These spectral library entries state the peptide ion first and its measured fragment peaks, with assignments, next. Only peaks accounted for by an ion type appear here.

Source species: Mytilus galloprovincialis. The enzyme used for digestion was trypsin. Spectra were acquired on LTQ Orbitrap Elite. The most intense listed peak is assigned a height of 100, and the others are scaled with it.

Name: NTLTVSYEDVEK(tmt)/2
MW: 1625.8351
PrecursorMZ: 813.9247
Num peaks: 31
136.076 26 Y immonium
187.108 10 VS internal
187.144 23 TL-CO internal
188.103 79 a2
197.128 21 TL-H2O internal
198.087 65 b2-H2O
199.072 9 b2-NH3
215.139 26 TL internal
216.098 100 b2
223.108 25 SY-CO internal
230.170 86 tag ion
245.078 6 ED internal
251.102 21 SY internal
298.176 23 TLT-H2O internal
311.171 33 b3-H2O
316.188 9 TLT internal
329.181 23 b3
376.275 57 y1
408.141 10 YED internal
412.219 48 b4-H2O
430.230 9 b4
495.174 9 SYED internal
505.318 63 y2
604.386 57 y3
719.413 55 y4
830.444 9 y5-H2O
848.452 38 y5
1011.515 21 y6
1098.552 66 y7
1197.617 9 y8
1298.657 11 y9
How sure: near certain, 99%